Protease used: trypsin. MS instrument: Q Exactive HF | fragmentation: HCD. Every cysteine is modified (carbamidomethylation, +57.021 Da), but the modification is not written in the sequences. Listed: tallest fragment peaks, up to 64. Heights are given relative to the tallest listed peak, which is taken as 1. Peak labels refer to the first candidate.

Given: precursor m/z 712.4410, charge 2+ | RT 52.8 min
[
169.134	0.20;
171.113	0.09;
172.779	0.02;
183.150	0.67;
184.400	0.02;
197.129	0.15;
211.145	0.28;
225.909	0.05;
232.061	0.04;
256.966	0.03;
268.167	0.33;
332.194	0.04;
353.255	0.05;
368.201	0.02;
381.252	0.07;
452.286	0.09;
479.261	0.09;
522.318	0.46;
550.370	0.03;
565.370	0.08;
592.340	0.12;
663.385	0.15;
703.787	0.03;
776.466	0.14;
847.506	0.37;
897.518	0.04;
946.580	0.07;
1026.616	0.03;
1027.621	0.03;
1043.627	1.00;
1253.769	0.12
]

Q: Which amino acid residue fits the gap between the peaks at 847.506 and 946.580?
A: Measured gap 99.074 versus residue mass 99.068: a match to valine (V).

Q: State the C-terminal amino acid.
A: K, lysine.

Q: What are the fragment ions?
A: 332.194 (y3), 479.261 (y4), 592.340 (y5), 663.385 (y6), 776.466 (y7), 847.506 (y8), 946.580 (y9), 1043.627 (y10), 522.318 (y10^2), 1253.769 (y12), 171.113 (b2), 268.167 (b3), 381.252 (b4), 353.255 (a4), 169.134 (internal VP-28), 183.150 (internal PI-28), 197.129 (internal VP), 211.145 (internal PI), 452.286 (internal PVALA), 565.370 (internal PVALAL)

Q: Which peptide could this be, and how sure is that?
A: AVPIPVALALFNAK
Chance of being right: 0.99

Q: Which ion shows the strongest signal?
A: m/z 1043.627 = y10; the last 10 residues (PVALALFNAK), charge 1+.

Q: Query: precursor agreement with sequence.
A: The m/z should be 712.4372 in theory, so the error is +5.3 ppm.

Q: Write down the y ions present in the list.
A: y3, y4, y5, y6, y7, y8, y9, y10 and y12.

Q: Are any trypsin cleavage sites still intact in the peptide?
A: None present.